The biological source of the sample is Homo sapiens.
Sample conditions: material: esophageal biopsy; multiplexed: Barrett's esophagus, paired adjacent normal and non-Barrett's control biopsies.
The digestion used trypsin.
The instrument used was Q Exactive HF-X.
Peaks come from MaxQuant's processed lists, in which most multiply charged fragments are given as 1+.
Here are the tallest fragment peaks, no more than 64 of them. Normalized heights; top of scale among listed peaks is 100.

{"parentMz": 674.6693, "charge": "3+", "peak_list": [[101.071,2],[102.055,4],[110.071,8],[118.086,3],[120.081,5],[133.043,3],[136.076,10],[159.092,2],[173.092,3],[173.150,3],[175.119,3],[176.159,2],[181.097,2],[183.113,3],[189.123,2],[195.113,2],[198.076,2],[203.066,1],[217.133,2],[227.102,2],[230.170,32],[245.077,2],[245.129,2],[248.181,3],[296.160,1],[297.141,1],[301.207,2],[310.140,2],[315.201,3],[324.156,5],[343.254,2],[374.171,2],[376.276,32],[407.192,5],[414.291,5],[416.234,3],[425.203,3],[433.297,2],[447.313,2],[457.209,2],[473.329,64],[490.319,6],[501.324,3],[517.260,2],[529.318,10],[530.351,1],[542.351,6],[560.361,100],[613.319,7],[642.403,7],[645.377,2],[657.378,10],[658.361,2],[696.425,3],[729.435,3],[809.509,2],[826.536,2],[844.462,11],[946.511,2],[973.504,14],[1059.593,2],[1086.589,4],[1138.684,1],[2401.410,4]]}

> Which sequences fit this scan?
(tmt)-EGILSDEIYC(cam)PPETAV
ID confidence: near certain

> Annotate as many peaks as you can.
118.086 is y1, 189.123 is y2, 613.319 is y6, 416.234 is b2, 529.318 is b3, 642.403 is b4, 729.435 is b5, 844.462 is b6, 973.504 is b7, 1086.589 is b8, 501.324 is a3, 102.055 is E immonium, 133.043 is C(cam) immonium, 136.076 is Y immonium, 230.170 is intact tag

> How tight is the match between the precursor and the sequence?
Error in ppm: -0.3 (calculated m/z 674.6695).

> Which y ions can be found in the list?
y1, y2 and y6.

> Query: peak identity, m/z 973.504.
The peak at m/z 973.504 is b7: the first 7 residues (EGILSDE), charge 1+.

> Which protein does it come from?
Ezrin (EZR, P15311), residues 108 to 123.